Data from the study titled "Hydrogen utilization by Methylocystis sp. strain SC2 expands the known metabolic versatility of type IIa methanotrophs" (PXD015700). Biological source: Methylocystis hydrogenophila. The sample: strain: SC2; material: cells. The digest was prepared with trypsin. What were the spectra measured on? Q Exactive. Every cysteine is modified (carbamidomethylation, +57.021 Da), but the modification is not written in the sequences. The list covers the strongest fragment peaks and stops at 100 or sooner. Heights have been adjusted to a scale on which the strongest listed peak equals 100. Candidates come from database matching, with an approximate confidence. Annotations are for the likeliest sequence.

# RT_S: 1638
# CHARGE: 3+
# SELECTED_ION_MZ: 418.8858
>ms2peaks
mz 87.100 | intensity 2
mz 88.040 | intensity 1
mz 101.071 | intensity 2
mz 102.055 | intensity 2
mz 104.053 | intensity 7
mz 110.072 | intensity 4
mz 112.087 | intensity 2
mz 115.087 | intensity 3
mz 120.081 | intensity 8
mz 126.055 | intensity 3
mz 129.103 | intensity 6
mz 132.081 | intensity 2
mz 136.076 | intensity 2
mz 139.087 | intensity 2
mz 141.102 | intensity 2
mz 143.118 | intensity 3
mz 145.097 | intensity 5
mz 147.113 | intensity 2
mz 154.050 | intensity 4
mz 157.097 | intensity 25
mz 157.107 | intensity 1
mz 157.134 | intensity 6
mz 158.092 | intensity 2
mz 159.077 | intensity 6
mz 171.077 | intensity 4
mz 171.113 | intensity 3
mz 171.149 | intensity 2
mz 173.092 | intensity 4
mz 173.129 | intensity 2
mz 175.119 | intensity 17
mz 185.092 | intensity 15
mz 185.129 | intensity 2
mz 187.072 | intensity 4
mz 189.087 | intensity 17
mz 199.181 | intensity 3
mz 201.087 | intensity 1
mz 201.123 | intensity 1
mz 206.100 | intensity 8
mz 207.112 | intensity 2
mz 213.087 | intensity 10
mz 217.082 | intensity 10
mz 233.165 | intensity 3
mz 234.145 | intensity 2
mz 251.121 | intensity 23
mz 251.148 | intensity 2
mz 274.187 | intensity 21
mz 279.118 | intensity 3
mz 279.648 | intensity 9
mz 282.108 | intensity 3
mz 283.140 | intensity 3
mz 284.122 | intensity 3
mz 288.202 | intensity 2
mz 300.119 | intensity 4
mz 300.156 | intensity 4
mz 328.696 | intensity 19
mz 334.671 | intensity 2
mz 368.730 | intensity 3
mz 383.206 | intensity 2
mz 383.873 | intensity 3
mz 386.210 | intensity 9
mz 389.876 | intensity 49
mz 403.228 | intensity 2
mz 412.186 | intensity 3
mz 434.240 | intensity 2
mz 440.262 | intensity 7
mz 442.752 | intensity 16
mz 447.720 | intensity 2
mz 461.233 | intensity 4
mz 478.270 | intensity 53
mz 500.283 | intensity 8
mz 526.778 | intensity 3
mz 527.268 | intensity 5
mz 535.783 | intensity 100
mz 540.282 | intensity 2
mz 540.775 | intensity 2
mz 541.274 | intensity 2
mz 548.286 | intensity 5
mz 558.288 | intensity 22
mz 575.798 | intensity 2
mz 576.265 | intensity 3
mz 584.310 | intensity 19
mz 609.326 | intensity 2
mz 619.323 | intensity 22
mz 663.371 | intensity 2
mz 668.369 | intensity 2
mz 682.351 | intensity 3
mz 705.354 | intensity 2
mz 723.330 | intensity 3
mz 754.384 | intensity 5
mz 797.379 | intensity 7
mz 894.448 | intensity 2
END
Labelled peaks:
175.119: y1
274.187: y2
403.228: y3
500.283: y4
328.696: y5++
386.210: y6++
442.752: y7++
478.270: y8++
535.783: y9++
584.310: y10++
389.876: y10+++
185.092: b2
300.119: b3
540.775: b10++
157.107: y1-H2O
158.092: y1-NH3
754.384: y6-NH3
434.240: y7-NH3++
526.778: y9-H2O++
527.268: y9-NH3++
575.798: y10-NH3++
282.108: b3-H2O
157.097: a2
157.134: internal-AI-CO
159.077: internal-DA-CO
185.129: internal-AI
187.072: internal-DA
213.087: internal-PD
284.122: internal-PDA
300.156: internal-DAI
383.206: internal-RPE
88.040: imm(D)
102.055: imm(E)
112.087: imm(R-NH3)
541.274: b10++ isotope
Putative peptide: SPDAIDRPEVR (99%)
Chemical formula: C52H87N17O19; Bond coverage: 10 of 10; Residues whose order the peaks leave open: none